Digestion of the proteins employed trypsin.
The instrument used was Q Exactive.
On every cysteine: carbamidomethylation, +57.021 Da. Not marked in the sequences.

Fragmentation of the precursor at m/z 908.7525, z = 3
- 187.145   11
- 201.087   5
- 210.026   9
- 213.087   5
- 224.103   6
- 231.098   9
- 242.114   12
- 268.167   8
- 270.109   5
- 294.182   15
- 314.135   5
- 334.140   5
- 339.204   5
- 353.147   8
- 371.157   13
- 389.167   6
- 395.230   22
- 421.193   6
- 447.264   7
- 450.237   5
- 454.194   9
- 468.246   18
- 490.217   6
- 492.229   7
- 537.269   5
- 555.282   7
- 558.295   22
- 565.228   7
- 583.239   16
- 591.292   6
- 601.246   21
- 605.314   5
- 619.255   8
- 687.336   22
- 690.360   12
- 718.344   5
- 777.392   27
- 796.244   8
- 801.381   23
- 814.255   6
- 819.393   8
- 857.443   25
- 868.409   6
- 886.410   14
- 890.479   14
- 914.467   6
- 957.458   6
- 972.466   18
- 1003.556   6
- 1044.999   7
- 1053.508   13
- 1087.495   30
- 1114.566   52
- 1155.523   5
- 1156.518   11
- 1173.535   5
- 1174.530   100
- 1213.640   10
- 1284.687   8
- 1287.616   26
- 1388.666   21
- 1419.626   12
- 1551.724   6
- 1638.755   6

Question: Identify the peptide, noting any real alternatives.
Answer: GTTETEPGLAESYTISDDGLEYTFK
How sure: 0.99

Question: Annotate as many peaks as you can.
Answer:
1174.53,y10
1087.50,y9
1287.62,y11
857.44,y7
558.30,y4
687.34,y5
395.23,y3
601.25,b6-H2O
1388.67,y12
972.47,y8
468.25,internal PGLAE
294.18,y2
886.41,b9
1053.51,y19++
371.16,b4-H2O
242.11,b3-H2O
1419.63,b14-H2O
1156.52,y10-H2O
231.10,internal TE
268.17,internal PGL
619.26,b6
555.28,internal PGLAES
1045.00,y19-NH3++
1638.76,y14
389.17,b4
868.41,b9-H2O
490.22,b5
957.46,b10
1551.72,y13
213.09,internal TE-H2O
1155.52,b12-H2O
201.09,internal AE
1173.54,b12
339.20,internal PGLA

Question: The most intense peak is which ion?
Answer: m/z 1174.530 is labelled y10, which refers to the last 10 residues (SDDGLEYTFK), charge 1+.